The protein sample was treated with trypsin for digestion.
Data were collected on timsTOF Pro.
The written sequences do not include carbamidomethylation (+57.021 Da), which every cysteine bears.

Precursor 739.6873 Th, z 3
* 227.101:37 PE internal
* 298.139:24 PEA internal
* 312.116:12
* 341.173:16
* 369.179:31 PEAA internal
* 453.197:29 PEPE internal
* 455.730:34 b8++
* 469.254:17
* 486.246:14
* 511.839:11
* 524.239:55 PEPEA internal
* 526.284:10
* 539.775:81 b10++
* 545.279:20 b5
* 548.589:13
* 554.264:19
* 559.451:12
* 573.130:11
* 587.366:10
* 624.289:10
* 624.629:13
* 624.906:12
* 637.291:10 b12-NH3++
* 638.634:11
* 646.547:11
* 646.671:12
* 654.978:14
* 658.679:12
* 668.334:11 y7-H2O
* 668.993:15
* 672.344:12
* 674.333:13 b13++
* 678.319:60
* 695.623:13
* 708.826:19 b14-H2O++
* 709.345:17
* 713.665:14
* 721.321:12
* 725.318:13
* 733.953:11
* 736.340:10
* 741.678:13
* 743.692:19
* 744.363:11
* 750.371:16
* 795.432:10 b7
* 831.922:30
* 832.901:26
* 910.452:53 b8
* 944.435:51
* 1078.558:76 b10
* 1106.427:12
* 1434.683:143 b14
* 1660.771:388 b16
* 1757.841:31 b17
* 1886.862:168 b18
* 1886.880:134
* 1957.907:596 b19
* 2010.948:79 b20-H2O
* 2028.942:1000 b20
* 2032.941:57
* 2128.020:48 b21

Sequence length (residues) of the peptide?
22 residues.

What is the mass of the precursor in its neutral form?
Take the m/z, subtract 1.00728, multiply what remains by 3, and you get 2216.040 Da.

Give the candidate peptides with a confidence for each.
RGPYALHDPAPDGSPEPEAAVA
Posterior probability: 0.99

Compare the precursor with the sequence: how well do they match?
Computed m/z 739.6905, giving -4.4 ppm error.

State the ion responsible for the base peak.
Peak m/z 2028.942 -> b20: the first 20 residues (RGPYALHDPAPDGSPEPEAA), charge 1+.

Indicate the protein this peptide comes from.
Cytochrome bd-type quinol oxidase, subunit 1 cydA (cydA, A0A0H3C6B6), residues 499 to 520.